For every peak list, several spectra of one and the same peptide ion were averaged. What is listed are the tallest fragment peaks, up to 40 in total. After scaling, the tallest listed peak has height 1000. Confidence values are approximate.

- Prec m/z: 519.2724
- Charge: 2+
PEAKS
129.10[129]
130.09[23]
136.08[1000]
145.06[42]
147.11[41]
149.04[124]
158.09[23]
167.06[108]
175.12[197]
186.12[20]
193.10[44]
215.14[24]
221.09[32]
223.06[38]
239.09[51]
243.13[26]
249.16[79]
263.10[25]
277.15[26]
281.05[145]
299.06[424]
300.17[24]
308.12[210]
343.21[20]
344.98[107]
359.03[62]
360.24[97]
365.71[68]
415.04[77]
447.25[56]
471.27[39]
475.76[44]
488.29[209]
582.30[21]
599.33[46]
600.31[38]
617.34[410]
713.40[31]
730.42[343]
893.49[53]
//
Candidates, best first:
1) SGYLEQGKR (99%)
Calculated mass: 1036.5302 Da
Backbone bonds with an ion: 7 of 8
Source protein: Fe(3+) dicitrate transport protein FecA (fecA, P13036)
Residues: 399-407
Organism: Escherichia coli
Peak annotations: 136.08 -> immonium Y, 145.06 -> b2, 158.09 -> y1-NH3, 175.12 -> y1, 186.12 -> internal GK, 193.10 -> internal GY-CO, 215.14 -> internal LE-CO, 221.09 -> internal GY, 243.13 -> internal LE, 249.16 -> internal YL-CO, 277.15 -> internal YL, 300.17 -> y5-H2O²⁺, 308.12 -> b3, 343.21 -> y3-NH3, 360.24 -> y3, 365.71 -> y6²⁺, 447.25 -> y7²⁺, 471.27 -> y4-NH3, 475.76 -> y8²⁺, 488.29 -> y4, 599.33 -> y5-H2O, 600.31 -> y5-NH3, 617.34 -> y5, 713.40 -> y6-NH3, 730.42 -> y6, 893.49 -> y7

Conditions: organism=Escherichia coli. Fragmentation was done with HCD.